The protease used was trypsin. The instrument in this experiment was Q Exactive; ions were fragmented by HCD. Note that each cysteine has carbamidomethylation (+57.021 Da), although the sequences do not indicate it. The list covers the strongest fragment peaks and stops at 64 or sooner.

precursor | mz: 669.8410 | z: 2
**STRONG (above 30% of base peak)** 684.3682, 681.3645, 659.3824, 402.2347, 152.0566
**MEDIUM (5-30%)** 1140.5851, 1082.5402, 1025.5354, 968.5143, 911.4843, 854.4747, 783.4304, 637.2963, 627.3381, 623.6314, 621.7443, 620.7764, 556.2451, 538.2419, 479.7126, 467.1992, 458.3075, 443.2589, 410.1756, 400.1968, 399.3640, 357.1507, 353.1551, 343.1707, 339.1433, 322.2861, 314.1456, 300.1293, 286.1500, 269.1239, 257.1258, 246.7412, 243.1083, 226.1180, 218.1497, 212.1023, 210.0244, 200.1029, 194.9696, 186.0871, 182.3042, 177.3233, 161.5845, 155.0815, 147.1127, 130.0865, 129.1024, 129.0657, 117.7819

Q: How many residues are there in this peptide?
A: It contains 17 residues.

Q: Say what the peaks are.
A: 147.11 is y1 | 218.15 is y2 | 402.23 is y4 | 627.34 is y6 | 684.37 is y7 | 783.43 is y8 | 854.47 is y9 | 911.48 is y10 | 968.51 is y11 | 1025.54 is y12 | 129.07 is b2 | 200.10 is b3 | 257.13 is b4 | 314.15 is b5 | 556.25 is b9 | 129.10 is y1-18 | 130.09 is y1-17 | 353.16 is b6-18 | 410.18 is b7-18 | 467.20 is b8-18 | 538.24 is b9-18 | 286.15 is a5 | 155.08 is internal GP | 186.09 is internal GAG | 226.12 is internal PQ | 243.11 is internal GAGG

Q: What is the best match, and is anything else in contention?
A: AGAGGGGGAVGPQPSAK
Posterior probability: 99%

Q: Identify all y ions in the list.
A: y1, y2, y4, y6, y7, y8, y9, y10, y11 and y12.